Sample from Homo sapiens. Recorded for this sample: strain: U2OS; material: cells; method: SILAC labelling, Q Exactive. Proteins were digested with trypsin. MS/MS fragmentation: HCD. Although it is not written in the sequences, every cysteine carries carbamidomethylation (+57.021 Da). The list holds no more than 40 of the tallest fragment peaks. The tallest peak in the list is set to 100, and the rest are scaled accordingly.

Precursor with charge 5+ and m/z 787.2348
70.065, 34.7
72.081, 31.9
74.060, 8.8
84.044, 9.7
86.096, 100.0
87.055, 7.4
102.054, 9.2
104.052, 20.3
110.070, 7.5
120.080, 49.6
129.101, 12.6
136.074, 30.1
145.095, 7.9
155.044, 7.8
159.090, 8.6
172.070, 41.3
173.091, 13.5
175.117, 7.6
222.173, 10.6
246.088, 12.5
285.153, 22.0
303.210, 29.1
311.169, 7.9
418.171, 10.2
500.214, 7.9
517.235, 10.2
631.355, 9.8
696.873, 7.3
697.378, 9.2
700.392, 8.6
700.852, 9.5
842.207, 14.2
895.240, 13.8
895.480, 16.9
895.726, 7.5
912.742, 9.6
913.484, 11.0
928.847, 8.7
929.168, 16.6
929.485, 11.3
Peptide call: GNLANVIRYFPTQALNFAFKDKYKQIFLGGVDKR, 0.60 or none of these, 0.40
Observed mass: 3931.138 Da
What each peak is: 70.065: immonium P; 72.081: immonium V; 74.060: immonium T; 84.044: immonium Q-NH3; 86.096: immonium L/I; 87.055: immonium N; 120.080: immonium F; 136.074: immonium Y; 155.044: b2-NH3; 172.070: b2; 175.117: y1; 285.153: b3; 303.210: y2; 631.355: y6; 928.847: y24 3+